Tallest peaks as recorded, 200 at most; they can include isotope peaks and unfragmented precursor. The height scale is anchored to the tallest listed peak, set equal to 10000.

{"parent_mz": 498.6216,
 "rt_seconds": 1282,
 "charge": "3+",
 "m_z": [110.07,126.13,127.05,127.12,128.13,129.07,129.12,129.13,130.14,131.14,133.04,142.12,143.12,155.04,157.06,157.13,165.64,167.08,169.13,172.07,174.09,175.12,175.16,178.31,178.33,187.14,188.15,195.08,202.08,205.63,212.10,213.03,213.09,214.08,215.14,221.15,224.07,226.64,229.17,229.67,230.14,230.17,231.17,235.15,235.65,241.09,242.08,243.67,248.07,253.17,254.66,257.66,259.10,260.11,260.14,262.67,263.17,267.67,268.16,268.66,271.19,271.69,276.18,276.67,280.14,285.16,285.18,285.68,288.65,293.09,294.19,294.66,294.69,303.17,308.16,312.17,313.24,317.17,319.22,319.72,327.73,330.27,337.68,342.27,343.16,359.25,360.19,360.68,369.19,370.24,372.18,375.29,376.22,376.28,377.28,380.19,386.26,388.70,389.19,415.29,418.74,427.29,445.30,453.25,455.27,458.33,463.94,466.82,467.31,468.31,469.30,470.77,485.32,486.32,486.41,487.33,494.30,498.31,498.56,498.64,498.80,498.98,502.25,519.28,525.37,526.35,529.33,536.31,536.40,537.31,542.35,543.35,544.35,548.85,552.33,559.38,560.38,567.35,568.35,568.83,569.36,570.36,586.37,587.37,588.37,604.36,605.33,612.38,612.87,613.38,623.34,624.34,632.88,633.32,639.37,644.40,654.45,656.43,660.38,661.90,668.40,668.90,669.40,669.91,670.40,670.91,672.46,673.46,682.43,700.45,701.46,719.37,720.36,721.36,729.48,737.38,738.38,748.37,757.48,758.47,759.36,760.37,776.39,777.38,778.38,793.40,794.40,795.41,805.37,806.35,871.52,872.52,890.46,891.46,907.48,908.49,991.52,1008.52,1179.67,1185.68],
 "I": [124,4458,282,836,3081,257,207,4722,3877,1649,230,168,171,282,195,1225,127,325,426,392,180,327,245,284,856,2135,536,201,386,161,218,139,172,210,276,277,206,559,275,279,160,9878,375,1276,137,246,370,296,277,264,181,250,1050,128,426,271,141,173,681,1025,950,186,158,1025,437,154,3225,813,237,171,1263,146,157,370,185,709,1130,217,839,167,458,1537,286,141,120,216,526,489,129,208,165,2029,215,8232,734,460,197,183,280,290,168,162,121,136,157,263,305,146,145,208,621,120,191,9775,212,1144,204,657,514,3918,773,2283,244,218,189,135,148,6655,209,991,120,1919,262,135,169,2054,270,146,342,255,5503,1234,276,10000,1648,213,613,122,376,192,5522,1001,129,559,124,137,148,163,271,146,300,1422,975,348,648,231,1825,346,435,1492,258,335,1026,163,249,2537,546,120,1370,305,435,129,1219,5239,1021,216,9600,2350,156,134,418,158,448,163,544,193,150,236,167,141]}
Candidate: K[TMT6plex]QTIGNSC[Carbamidomethyl]K[TMT6plex] - fair, 70%; alternatively [TMT6plex]-KQTIGNSC[Carbamidomethyl]K[TMT6plex] - speculative, 20%
The peaks do not settle the modification site.
From protein: Eukaryotic translation initiation factor 5 (EIF5, P55010) | Position in protein: 115-123 | Protein's organism: Homo sapiens | Neutral mass: 1492.843 Da
Explained peaks (best match):
587.37: b3
230.17: cleaved tag
486.32: b2
794.40: y5
376.28: y1
536.31: y2
623.34: y3
569.36: b3-H2O
777.38: y5-NH3
129.13: tag reporter
126.13: tag reporter
130.14: tag reporter
285.18: b3-H2O++
128.13: tag reporter
737.38: y4
795.41: y5 isotope
187.14: int(TI-CO)
559.38: a3
672.46: a4
131.14: tag reporter
588.37: b3 isotope
330.27: a1
700.45: b4
757.48: b5
235.15: b2-NH3++
294.19: b3++
570.36: b3-H2O isotope
776.39: y5-H2O
487.33: b2 isotope
259.10: int(GNS)
720.36: y4-NH3
268.66: y2++
778.38: y5-NH3 isotope
624.34: y3 isotope
537.31: y2 isotope
127.12: tag reporter
377.28: y1 isotope
312.17: y3++
469.30: b2-NH3
605.33: y3-H2O
738.38: y4 isotope
907.48: y6
188.15: int(TI-CO) isotope
360.19: y4-H2O++
360.68: y4-NH3++
890.46: y6-NH3
260.14: y2-NH3++
871.52: b6
172.07: int(GN)
202.08: int(NS)
231.17: cleaved tag isotope
303.17: y3-H2O++
673.46: a4 isotope
719.37: y4-H2O
758.47: b5 isotope
243.67: b2++
389.19: y5-NH3++
248.07: int(SC[Carbamidomethyl])
215.14: int(TI)
560.38: a3 isotope
458.33: a2
701.46: b4 isotope
729.48: a5
241.09: int(GNS-H2O)
133.04: immonium C(cam)
519.28: y2-NH3
359.25: y1-NH3
370.24: b5-H2O++
468.31: b2-H2O
908.49: y6 isotope
388.70: y5-H2O++
174.09: int(NS-CO)
891.46: y6-NH3 isotope
721.36: y4-NH3 isotope
872.52: b6 isotope
294.69: b3++ isotope
285.16: int(IGN)
235.65: b2-NH3++ isotope
369.19: y4++
260.11: int(GNS) isotope
470.77: b7-H2O++

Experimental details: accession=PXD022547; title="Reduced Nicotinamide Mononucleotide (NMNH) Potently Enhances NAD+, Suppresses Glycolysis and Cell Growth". The sample under study is from Homo sapiens. Sample details: material: cultured cells. Enzyme used for proteolysis: trypsin. Spectra were recorded on Orbitrap Fusion Lumos using HCD fragmentation.